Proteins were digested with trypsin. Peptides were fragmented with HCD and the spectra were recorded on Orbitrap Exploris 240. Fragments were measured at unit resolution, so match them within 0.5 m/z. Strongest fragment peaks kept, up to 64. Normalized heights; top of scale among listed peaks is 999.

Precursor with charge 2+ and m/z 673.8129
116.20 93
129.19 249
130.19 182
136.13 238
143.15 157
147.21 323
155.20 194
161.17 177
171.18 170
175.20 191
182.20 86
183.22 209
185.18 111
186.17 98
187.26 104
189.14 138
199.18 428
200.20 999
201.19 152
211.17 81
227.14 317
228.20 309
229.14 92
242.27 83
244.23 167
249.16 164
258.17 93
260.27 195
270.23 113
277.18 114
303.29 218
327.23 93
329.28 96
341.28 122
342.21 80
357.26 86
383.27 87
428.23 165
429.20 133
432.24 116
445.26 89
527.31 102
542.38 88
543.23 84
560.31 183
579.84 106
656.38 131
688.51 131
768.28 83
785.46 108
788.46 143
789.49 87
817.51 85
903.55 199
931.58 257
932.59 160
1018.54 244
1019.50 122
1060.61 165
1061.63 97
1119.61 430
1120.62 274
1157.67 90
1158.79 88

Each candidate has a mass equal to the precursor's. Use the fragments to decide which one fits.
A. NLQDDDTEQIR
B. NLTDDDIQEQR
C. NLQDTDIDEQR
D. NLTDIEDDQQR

Candidate B. Looking at matched b and y ions, we get 5 for A, 10 for B, 6 for C and 8 for D.

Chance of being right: 0.99
Peak assignments:
175.20	y1
303.29	y2
432.24	y3
788.46	y6
903.55	y7
1018.54	y8
1119.61	y9
329.28	b3
211.17	b2-NH3
200.20	a2
542.38	y4-H2O or b5-NH3
560.31	y4 or y9++
656.38	b6-H2O or y5-NH3
789.49	y6 isotope
1019.50	y8 isotope
1120.62	y9 isotope